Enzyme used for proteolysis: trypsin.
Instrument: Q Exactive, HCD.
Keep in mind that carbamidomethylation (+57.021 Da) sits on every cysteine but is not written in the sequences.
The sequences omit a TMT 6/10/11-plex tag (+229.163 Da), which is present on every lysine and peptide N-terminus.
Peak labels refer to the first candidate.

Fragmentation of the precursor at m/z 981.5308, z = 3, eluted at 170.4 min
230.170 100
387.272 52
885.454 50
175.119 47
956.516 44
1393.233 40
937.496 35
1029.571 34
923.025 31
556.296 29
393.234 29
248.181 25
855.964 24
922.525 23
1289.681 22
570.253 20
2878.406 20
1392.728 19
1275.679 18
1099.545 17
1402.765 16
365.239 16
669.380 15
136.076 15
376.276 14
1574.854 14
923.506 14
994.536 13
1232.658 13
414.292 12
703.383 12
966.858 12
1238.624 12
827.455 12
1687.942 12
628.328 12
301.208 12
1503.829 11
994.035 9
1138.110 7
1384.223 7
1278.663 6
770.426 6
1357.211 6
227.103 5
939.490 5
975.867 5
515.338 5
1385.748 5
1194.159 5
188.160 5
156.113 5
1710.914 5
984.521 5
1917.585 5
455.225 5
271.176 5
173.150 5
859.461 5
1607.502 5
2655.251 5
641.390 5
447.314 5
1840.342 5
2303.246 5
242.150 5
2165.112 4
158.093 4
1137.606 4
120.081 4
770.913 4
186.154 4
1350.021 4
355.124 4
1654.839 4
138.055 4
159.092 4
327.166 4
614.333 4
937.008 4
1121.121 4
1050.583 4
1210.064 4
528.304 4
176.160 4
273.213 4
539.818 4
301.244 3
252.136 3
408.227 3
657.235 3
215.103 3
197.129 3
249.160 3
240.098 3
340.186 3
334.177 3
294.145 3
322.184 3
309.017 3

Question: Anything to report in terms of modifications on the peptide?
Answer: No.

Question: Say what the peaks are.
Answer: 175.12 = y1 +R | 387.27 = y3 +VL | 859.46 = y7 | 956.52 = y8 +P | 1232.66 = y10 +YL | 1289.68 = y11 +G | 1402.77 = y12 +L | 1503.83 = y13 +T | 1574.85 = y14 +A | 1687.94 = y15 +I | 922.53 = y16(2+) +R | 1029.57 = y18(2+) +VD | 1137.61 = y20(2+) +TD | 1194.16 = y21(2+) +L | 1275.68 = y22(2+) +Y | 393.23 = b1 +Y | 556.30 = b2 +Y | 669.38 = b3 +L | 770.43 = b4 +T | 885.45 = b5 +D | 984.52 = b6 +V | 1099.55 = b7 +D | 628.33 = b8(2+) +R | 770.91 = b11(2+) +IAT | 827.46 = b12(2+) +L | 1710.91 = b13 +G | 855.96 = b13(2+) | 937.50 = b14(2+) +Y | 994.04 = b15(2+) +L | 1278.66 = b20(2+) | 158.09 = y1-NH3 | 271.18 = y2-NH3 | 939.49 = y8-NH3 | 1385.75 = y12-NH3 | 1238.62 = b8-NH3 | 365.24 = a1 | 528.30 = a2 | 641.39 = a3 | 215.10 = internal-DV | 327.17 = internal-PTQ | 334.18 = internal-LGY | 455.23 = internal-PTQQ | 570.25 = internal-PTQQD | 136.08 = Y immonium | 230.17 = whole tag | 923.03 = y16(2+)+i | 994.54 = b15(2+)+i | 1138.11 = y20(2+)+i

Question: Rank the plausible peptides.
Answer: YYLTDVDRIATLGYLPTQQDVLR (prob. 0.99)

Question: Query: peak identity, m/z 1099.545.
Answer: The signal at m/z 1099.545 is annotated b7: the first 7 residues (YYLTDVD), charge 1+.

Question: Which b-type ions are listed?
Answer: b1, b2, b3, b4, b5, b6, b7, b8, b11, b12, b13, b14, b15 and b20.

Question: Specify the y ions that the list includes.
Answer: y1, y3, y7, y8, y10, y11, y12, y13, y14, y15, y16, y18, y20, y21 and y22.

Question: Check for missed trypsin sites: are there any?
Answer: The missed-cleavage count is 1, with no cut after R8.